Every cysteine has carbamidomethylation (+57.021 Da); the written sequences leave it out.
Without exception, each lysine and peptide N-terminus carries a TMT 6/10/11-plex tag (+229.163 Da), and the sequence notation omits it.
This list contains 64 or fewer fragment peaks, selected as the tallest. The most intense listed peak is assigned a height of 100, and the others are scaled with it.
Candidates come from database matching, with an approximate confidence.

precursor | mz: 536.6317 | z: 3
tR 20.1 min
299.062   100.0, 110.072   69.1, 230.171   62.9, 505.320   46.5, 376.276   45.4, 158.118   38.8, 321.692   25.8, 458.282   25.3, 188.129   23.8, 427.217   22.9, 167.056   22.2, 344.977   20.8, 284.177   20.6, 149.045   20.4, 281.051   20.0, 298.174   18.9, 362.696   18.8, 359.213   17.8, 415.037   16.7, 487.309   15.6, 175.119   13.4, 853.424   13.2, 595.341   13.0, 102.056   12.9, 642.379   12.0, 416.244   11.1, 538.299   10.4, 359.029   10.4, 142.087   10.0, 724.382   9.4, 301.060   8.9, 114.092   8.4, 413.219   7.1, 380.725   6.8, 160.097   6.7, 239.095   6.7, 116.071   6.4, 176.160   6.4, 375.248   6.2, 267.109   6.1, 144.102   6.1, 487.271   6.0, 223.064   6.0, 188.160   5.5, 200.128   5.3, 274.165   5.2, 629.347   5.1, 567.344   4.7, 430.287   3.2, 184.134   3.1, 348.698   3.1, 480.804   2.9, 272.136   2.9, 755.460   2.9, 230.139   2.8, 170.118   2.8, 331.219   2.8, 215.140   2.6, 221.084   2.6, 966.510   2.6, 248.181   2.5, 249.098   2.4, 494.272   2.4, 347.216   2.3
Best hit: EVHEELHEK - very strong, 99%
PTMs: only the fixed ones; Chemical formula: C65[13C]8H116N16[15N]2O22; Share of listed intensity explained: 48%; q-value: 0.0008; From protein: Titin (Ttn, A2ASS6); Residues: 10042-10050; Order not fixed by the main ion series: none
Identified fragments: 102.056 [immonium E]; 110.072 [immonium H]; 230.171 [whole tag]; 298.174 [b3(2+)]; 321.692 [y3(2+)]; 331.219 [a1]; 359.213 [b1]; 362.696 [b4(2+)]; 376.276 [y1]; 427.217 [b5(2+)]; 430.287 [a2]; 458.282 [b2]; 487.309 [y2-H2O]; 505.320 [y2]; 567.344 [a3]; 595.341 [b3]; 642.379 [y3]; 724.382 [b4]; 755.460 [y4]; 853.424 [b5]; 966.510 [b6]

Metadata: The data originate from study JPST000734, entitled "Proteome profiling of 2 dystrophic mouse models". This sample is of Mus musculus origin. Experimental condition: strain: C57BL/6 background; material: tibialis anterior muscle; health: mixed: healthy and Duchenne muscular dystrophy models; time: 16 weeks of age; multiplexed genotypes: wild type, mdx, mdx52 (3 mice each); fraction: IEF fraction 70. The sample was digested using trypsin. These are HCD spectra acquired on Q Exactive.